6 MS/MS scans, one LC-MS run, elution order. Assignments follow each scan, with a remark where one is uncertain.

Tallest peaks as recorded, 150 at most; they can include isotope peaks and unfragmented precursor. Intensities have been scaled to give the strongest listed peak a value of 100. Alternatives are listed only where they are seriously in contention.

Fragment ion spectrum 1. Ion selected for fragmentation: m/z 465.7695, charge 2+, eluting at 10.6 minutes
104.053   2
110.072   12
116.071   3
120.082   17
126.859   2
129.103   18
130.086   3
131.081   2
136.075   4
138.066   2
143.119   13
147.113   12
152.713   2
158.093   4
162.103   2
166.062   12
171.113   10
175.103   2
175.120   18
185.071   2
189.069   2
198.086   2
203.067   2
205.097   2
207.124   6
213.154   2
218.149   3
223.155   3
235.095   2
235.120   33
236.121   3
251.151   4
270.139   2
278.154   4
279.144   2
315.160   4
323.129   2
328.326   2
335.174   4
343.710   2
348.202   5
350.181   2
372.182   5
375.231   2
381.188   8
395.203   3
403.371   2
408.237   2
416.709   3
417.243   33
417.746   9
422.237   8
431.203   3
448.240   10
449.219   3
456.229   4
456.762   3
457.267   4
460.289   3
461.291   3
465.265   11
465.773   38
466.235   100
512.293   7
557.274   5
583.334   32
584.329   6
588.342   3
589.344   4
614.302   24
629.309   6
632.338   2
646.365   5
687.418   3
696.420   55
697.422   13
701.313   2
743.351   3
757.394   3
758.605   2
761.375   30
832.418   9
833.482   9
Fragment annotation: [(175.120, "y1"), (512.293, "y4"), (583.334, "y5"), (696.420, "y6"), (833.482, "y7"), (417.243, "y7²⁺"), (235.120, "b2"), (348.202, "b3"), (158.093, "y1-NH3"), (408.237, "y7-H2O²⁺"), (207.124, "a2"), (456.762, "precursor-H2O²⁺"), (465.773, "precursor²⁺"), (223.155, "internal HL-CO"), (251.151, "internal HL"), (110.072, "H immonium"), (417.746, "y7²⁺ M+1"), (697.422, "y6 M+1")]
Shortlist:
1. PHLAHSIR	secure, 99%
Modifications: none; Explained intensity: 40%; Precursor neutral mass: 929.524 Da; Peptide ends: one end was not made by the enzyme

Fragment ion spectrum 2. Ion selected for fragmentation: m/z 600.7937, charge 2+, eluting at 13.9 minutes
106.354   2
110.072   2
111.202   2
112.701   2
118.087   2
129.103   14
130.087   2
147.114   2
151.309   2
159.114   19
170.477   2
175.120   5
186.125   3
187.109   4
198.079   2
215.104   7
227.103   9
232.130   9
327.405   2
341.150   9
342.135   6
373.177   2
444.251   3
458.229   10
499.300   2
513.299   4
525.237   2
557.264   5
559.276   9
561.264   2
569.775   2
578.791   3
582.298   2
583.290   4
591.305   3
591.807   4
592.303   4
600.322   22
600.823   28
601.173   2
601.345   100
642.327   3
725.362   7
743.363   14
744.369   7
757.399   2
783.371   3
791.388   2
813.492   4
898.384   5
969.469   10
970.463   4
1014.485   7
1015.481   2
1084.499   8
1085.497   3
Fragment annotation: [(118.087, "y1"), (232.130, "y2"), (458.229, "y4"), (1014.485, "y9"), (187.109, "b2"), (444.251, "b4"), (559.276, "b5"), (743.363, "b7"), (969.469, "b9"), (215.104, "y2-NH3"), (725.362, "b7-H2O"), (159.114, "a2"), (227.103, "internal PE"), (341.150, "internal PEN"), (342.135, "internal EDP"), (373.177, "internal KED"), (525.237, "internal PSPEN"), (744.369, "b7 M+1"), (1015.481, "y9 M+1")]
Shortlist:
1. SVKEDPSPENV	secure, 99%
Modifications: none; Explained intensity: 35%; Precursor neutral mass: 1199.573 Da; Peptide ends: one end was not made by the enzyme

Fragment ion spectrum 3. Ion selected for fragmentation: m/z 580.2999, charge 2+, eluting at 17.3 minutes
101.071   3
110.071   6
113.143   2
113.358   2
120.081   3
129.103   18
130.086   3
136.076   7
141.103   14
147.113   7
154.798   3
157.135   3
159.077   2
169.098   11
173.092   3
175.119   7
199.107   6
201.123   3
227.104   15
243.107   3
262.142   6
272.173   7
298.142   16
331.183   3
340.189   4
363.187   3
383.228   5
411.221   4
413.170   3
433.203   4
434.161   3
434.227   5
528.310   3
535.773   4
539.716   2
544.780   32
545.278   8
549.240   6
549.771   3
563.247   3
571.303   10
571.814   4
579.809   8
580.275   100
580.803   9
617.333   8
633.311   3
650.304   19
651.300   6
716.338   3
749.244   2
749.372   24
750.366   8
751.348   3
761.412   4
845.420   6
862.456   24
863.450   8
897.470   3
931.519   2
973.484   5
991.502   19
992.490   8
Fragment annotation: [(147.113, "y1"), (262.142, "y2"), (363.187, "y3"), (434.227, "y4"), (650.304, "y6"), (749.372, "y7"), (862.456, "y8"), (991.502, "y9"), (544.780, "y10²⁺"), (169.098, "b2"), (298.142, "b3"), (129.103, "y1-H2O"), (130.086, "y1-NH3"), (973.484, "y9-H2O"), (535.773, "y10-H2O²⁺"), (141.103, "a2"), (173.092, "internal AT"), (199.107, "internal PE-CO"), (201.123, "internal VT"), (227.104, "internal PE"), (340.189, "internal PEI"), (545.278, "y10²⁺ M+1")]
Shortlist:
1. APEIVTDATDK	secure, 99%
Modifications: none; Explained intensity: 47%; Precursor neutral mass: 1158.585 Da; Peptide ends: one end was not made by the enzyme

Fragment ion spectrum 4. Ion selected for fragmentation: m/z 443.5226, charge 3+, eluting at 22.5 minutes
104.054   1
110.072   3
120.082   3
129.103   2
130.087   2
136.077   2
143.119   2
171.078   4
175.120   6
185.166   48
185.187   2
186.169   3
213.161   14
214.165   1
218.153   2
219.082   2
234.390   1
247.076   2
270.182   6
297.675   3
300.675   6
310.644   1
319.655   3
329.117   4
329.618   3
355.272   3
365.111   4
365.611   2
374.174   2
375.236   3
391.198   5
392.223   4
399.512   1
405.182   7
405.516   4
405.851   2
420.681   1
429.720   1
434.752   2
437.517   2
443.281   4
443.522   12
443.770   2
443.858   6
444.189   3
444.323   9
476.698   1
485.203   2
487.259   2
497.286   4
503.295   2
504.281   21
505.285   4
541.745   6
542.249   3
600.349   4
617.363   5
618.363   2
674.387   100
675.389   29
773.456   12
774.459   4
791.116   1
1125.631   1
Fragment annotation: [(175.120, "y1"), (375.236, "y3"), (503.295, "y4"), (600.349, "y5"), (300.675, "y5²⁺"), (420.681, "y7²⁺"), (485.203, "y8²⁺"), (541.745, "y9²⁺"), (405.182, "y10³⁺"), (247.076, "b2"), (219.082, "a2"), (437.517, "precursor-H2O³⁺"), (443.522, "precursor³⁺"), (104.054, "M immonium"), (405.516, "y10³⁺ M+1"), (405.851, "y10³⁺ M+2"), (443.858, "precursor³⁺ M+1"), (444.189, "precursor³⁺ M+2"), (542.249, "y9²⁺ M+1")]
Shortlist:
1. DMLESDPQISR and a calcium ion in place of two protons (+37.947 Da), position not fixed by the fragments	uncertain, 40%
Precursor neutral mass: 1327.546 Da

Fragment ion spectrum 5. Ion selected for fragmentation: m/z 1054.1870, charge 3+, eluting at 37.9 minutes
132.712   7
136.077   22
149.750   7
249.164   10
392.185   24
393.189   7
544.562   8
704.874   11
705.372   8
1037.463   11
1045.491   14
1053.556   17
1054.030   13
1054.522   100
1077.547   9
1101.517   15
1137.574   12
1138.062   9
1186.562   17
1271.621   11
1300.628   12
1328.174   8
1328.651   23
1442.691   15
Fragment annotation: [(1077.547, "y10"), (704.874, "y13²⁺"), (1037.463, "y18²⁺"), (1101.517, "y19²⁺"), (1186.562, "y21²⁺"), (1271.621, "y23²⁺"), (1328.651, "y25²⁺"), (1442.691, "y27²⁺"), (392.185, "b3"), (249.164, "a2"), (136.077, "Y immonium"), (393.189, "b3 M+1"), (705.372, "y13²⁺ M+1")]
Shortlist:
1. YLDLGGGLGIQYN(+0.98)EEEPPHPSEFGQALTK	favoured, 65%
2. YLDLGGGLGIQ(+0.98)YNEEEPPHPSEFGQALTK	outside chance, 15%
Precursor neutral mass: 3159.539 Da

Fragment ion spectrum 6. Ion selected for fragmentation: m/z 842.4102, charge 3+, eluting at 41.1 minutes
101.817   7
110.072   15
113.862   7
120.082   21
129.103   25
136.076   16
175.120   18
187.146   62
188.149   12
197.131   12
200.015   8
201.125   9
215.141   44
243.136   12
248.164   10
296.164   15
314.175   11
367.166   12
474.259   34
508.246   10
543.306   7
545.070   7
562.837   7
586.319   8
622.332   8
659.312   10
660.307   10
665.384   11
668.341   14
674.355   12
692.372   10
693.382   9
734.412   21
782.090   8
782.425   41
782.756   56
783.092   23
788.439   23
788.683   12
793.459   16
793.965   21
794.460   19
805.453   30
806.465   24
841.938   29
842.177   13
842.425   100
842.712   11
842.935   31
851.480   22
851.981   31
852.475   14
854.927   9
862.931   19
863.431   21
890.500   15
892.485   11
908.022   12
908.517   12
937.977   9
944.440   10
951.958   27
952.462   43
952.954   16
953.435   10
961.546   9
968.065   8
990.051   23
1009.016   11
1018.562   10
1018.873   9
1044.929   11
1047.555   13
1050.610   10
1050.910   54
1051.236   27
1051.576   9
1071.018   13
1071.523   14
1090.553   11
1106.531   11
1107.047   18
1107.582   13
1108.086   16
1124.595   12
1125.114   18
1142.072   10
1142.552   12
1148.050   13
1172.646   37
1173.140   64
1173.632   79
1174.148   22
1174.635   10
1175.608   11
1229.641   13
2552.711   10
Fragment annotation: [(248.164, "y2"), (474.259, "y4"), (734.412, "y6"), (890.500, "y8"), (961.546, "y9"), (862.931, "y16²⁺"), (1071.018, "y20²⁺"), (1106.531, "y21²⁺"), (1142.072, "y22²⁺"), (243.136, "b2"), (314.175, "b3"), (129.103, "y1-H2O"), (296.164, "b3-H2O"), (215.141, "a2"), (120.082, "F immonium"), (863.431, "y16²⁺ M+1"), (1071.523, "y20²⁺ M+1")]
Shortlist:
1. EIAAGEVMPADSIEEAGVFLPETK + a sodium ion in place of a proton (+21.982 Da) (site open)	uncertain, 40%
Precursor neutral mass: 2524.209 Da

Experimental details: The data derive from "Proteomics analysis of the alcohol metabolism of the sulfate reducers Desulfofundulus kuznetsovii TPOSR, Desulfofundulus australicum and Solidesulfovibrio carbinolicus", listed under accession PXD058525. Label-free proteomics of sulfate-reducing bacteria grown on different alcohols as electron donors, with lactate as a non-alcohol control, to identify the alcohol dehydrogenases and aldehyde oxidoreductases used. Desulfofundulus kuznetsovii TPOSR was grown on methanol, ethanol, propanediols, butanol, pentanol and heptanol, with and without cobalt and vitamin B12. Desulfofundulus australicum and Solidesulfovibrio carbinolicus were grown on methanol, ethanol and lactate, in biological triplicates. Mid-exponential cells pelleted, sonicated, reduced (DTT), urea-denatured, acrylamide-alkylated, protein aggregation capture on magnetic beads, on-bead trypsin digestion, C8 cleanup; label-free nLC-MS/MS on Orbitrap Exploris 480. Sample conditions: material: cells; genotype: wild type; treatment: electron donor: methanol; dose: 20 mM; medium: sulfate basal medium with cobalt and vitamin B12; time: mid-exponential phase. Digestion of the proteins employed trypsin. The fragmentation method was HCD, and the measurements were made on Orbitrap Exploris 480.